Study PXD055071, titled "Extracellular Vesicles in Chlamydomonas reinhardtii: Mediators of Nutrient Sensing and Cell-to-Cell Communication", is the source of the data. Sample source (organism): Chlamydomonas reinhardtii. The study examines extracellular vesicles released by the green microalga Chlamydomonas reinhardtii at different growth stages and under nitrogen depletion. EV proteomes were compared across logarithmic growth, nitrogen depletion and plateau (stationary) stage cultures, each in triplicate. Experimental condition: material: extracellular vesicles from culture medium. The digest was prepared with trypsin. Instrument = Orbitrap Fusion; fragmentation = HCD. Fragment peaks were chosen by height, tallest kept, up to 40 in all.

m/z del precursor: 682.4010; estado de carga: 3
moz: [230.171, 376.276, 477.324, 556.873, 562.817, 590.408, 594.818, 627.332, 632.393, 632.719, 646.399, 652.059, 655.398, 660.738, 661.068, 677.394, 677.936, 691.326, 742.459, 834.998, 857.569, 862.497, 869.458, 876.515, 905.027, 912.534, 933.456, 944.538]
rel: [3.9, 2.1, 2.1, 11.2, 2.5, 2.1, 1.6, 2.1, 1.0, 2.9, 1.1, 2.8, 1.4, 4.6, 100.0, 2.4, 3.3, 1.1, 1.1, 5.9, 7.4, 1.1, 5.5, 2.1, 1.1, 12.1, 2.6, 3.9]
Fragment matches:
- y1, 376.28
- y2, 477.32
- y3, 590.41
- y6, 857.57
- y8++, 556.87
- y10++, 677.94
- y11++, 742.46
- y13++, 835.00
- b4, 691.33
- b6, 933.46
- b8++, 594.82
- b4-CH4SO, 627.33
- b6-CH4SO, 869.46
- parent-CH4SO+++, 661.07
- whole tag, 230.17
Best candidate: [+229.1629]-M[+15.9949]GQEIEVRPGIITK[+229.1629] (99%)
Modified residues: a TMT 6/10/11-plex tag on the N-terminus, oxidation on M1 and a TMT 6/10/11-plex tag on K14 | Chemical formula: C84[13C]8H159N21[15N]2O26S | Mass error: +2.7 ppm | Intensity explained: 80% | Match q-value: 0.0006 | Source protein: Elongation factor Tu, chloroplastic (CHLRE_02g098450v5, A8I232) | Location: 281-294 | Taxon: Chlamydomonas reinhardtii | Measured neutral mass: 2044.181 Da | Stretches of unproven order: G2-Q3, I5-E6, V7-R8, P9-I11